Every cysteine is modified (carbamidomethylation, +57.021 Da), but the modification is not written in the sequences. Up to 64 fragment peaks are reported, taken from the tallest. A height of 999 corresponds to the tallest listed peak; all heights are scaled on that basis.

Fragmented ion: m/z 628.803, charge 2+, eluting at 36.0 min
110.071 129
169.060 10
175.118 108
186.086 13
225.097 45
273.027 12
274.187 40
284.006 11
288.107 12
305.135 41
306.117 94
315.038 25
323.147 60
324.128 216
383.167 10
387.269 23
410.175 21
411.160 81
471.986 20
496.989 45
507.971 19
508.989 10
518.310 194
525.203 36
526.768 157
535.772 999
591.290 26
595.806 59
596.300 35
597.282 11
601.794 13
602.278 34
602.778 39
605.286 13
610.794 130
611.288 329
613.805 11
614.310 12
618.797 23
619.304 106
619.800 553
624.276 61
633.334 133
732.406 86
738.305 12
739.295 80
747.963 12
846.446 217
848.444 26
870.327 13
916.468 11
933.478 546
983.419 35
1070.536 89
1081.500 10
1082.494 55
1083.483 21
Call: GQ[Deamidated]HSNVDMLVR (0.99)
Elemental formula: C51H85N17O18S
Monoisotopic mass: 1255.5979 Da
Intensity explained: 77%
Cleavages seen: 9 of 10
Peak assignments:
110.071 129 Imm-H
169.060 10 b2-H2O
175.118 108 y1
186.086 13 ?
225.097 45 HS internal
273.027 12 ?
274.187 40 y2
284.006 11 ?
288.107 12 ?
305.135 41 ?
306.117 94 b3-H2O
315.038 25 ?
323.147 60 ?
324.128 216 b3
383.167 10 a4
387.269 23 y3
410.175 21 ?
411.160 81 b4
471.986 20 ?
496.989 45 ?
507.971 19 ?
508.989 10 ?
518.310 194 y4
525.203 36 b5
526.768 157 y9-H2O 2+
535.772 999 y9 2+
591.290 26 y10-H2O 2+
595.806 59 ?
596.300 35 ?
597.282 11 ?
601.794 13 ?
602.278 34 ?
602.778 39 ?
605.286 13 ?
610.794 130 ?
611.288 329 ?
613.805 11 ?
614.310 12 ?
618.797 23 ?
619.304 106 ?
619.800 553 parent-H2O 2+
624.276 61 b6
633.334 133 y5
732.406 86 y6
738.305 12 ?
739.295 80 b7
747.963 12 ?
846.446 217 y7
848.444 26 ?
870.327 13 b8
916.468 11 ?
933.478 546 y8
983.419 35 b9
1070.536 89 y9
1081.500 10 ?
1082.494 55 b10
1083.483 21 ?

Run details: This one is from Homo sapiens. The sample was digested using trypsin. Tandem mass spectra were obtained by HCD.